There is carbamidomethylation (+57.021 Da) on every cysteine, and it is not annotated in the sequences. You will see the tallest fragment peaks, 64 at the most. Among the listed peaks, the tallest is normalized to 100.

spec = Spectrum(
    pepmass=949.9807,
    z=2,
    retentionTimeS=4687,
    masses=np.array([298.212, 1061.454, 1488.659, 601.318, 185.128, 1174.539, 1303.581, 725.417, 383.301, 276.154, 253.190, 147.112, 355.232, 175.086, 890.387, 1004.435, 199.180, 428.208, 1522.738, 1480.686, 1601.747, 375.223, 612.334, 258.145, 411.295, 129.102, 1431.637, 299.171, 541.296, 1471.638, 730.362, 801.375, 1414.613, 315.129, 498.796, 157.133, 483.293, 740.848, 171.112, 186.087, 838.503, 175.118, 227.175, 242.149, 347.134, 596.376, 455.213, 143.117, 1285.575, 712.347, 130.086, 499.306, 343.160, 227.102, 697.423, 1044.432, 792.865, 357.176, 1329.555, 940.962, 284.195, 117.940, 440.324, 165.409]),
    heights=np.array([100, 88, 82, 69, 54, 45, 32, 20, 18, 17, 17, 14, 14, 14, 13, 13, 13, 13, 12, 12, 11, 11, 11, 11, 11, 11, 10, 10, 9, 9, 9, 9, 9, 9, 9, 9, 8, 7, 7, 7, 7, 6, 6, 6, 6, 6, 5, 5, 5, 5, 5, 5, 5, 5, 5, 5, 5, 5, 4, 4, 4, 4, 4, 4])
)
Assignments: [(147.112, "y1"), (276.154, "y2"), (375.223, "y3"), (601.318, "y5"), (730.362, "y6"), (890.387, "y7"), (1004.435, "y8"), (1061.454, "y9"), (1174.539, "y10"), (1303.581, "y11"), (1431.637, "y12"), (1488.659, "y13"), (1601.747, "y14"), (801.375, "y14^2"), (185.128, "b2"), (298.212, "b3"), (411.295, "b4"), (596.376, "b6"), (725.417, "b7"), (838.503, "b8"), (129.102, "y1-H2O"), (130.086, "y1-NH3"), (258.145, "y2-H2O"), (712.347, "y6-H2O"), (1044.432, "y9-NH3"), (1285.575, "y11-H2O"), (1414.613, "y12-NH3"), (1471.638, "y13-NH3"), (792.865, "y14-NH3^2"), (157.133, "a2"), (383.301, "a4"), (697.423, "a7"), (143.117, "internal IG-CO"), (171.112, "internal IG"), (186.087, "internal GQ"), (199.180, "internal LI-CO"), (227.102, "internal EP"), (227.175, "internal LI"), (284.195, "internal LIG"), (299.171, "internal IGQ"), (315.129, "internal GQE"), (355.232, "internal ALIG"), (455.213, "internal EPEV")]
Candidate: LALIGQEIGNCEPEVEK
How sure: 99%
Alternatives: none in contention
PTMs: only the fixed ones
Formula: C81H135N21O29S
Cleavages seen: 14 of 16
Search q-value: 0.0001
Observed mass: 1897.947 Da
Residues whose order the peaks leave open: L1-A2, P13-E14

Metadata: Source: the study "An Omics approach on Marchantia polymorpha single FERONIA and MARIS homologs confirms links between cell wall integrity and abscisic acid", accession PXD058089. Source organism: Marchantia polymorpha. Sample conditions: run type: fraction series; material: thallus with rhizoids; pooled conditions: Tak-1, Tak-2, Mpfer-1, Mpmri-1; extract: strong cation exchange fractionation; fraction: SCX fraction 5. Digested with trypsin. The peptide ions were fragmented by HCD; the mass spectrometer was Q Exactive Plus.